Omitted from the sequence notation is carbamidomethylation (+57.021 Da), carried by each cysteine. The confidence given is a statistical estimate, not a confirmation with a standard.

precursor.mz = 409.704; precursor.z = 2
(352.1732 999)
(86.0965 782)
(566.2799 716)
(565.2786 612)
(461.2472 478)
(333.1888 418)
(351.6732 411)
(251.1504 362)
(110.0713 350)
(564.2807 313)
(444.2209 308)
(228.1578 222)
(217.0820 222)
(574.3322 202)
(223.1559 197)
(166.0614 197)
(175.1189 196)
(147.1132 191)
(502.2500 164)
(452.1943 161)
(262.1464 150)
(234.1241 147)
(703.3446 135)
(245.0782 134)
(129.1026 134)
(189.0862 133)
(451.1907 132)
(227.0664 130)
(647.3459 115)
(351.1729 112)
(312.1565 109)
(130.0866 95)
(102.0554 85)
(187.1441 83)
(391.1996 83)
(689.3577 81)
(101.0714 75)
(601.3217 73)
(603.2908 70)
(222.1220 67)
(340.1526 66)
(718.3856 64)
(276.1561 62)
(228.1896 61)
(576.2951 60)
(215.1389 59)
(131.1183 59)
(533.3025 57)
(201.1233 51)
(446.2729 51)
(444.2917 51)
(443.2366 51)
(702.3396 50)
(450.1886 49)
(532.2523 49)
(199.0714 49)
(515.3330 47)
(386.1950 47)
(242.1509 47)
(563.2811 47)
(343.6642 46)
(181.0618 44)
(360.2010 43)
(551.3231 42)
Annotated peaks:
175.1189,y1 +R
333.1888,y3 +AS
461.2472,y4 +Q
574.3322,y5 +I
689.3577,y6 +D
245.0782,b2 +ED
443.2366,y4-H2O
444.2209,y4-NH3
222.1220,y4-H2O++
227.0664,b2-H2O
340.1526,b3-H2O
102.0554,a1
217.0820,a2
86.0965,immonium L/I
101.0714,immonium Q
Peptide: EDIQASR
Probability correct: 0.99
Could also be: nothing close
Intensity explained: 30%
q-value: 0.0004
Observed mass: 817.393 Da

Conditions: Sample from Equus caballus. Paired proteomic comparison of seminal plasma and spermatozoa fractions obtained from the same ejaculates of adult stallions. The aim is to compare abundance-based functional specialization between the two semen compartments. Digestion was done with trypsin. Setup: Q Exactive HF, HCD.